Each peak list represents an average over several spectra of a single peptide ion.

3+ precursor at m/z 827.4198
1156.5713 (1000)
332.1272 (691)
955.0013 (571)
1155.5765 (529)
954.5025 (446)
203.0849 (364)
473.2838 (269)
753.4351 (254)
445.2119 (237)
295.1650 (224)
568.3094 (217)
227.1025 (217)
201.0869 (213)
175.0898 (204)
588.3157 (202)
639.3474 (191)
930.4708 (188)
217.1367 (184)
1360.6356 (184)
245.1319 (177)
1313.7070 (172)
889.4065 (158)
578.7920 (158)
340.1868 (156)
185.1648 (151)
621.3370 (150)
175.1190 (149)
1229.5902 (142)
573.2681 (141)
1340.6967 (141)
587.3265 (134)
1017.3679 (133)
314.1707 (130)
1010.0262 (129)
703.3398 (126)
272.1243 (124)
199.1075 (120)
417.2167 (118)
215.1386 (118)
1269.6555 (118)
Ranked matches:
1. MAELQPGDLGKAIPEGAVDN(+0.98)GQLR, 0.99
Modified residues: deamidation on N20; Calculated monoisotopic mass: 2479.2377 Da; Matched intensity: 68%; Backbone bonds with an ion: 12 of 23; Order not fixed by the main ion series: M1-A2, P6-K11, P14-E15, G16-V18, G21-L23
Marked peaks:
1156.5713 (1000) y11
332.1272 (691) b3
955.0013 (571) y19(2+) M+1
1155.5765 (529) n/a
954.5025 (446) y19(2+)
203.0849 (364) b2
473.2838 (269) y4
753.4351 (254) n/a
445.2119 (237) b4
295.1650 (224) n/a
568.3094 (217) int PGDLGK
227.1025 (217) int PE
201.0869 (213) int AE
175.0898 (204) a2
588.3157 (202) y5
639.3474 (191) n/a
930.4708 (188) y9
217.1367 (184) n/a
1360.6356 (184) n/a
245.1319 (177) n/a
1313.7070 (172) n/a
889.4065 (158) n/a
578.7920 (158) y11(2+)
340.1868 (156) int IPE
185.1648 (151) n/a
621.3370 (150) n/a
175.1190 (149) y1
1229.5902 (142) n/a
573.2681 (141) b5
1340.6967 (141) y13
587.3265 (134) n/a
1017.3679 (133) n/a
314.1707 (130) int AEL
1010.0262 (129) y20-NH3(2+)
703.3398 (126) y6
272.1243 (124) n/a
199.1075 (120) int PE-CO
417.2167 (118) a4
215.1386 (118) n/a
1269.6555 (118) y12

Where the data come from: organism=Escherichia coli. Fragmentation used: HCD.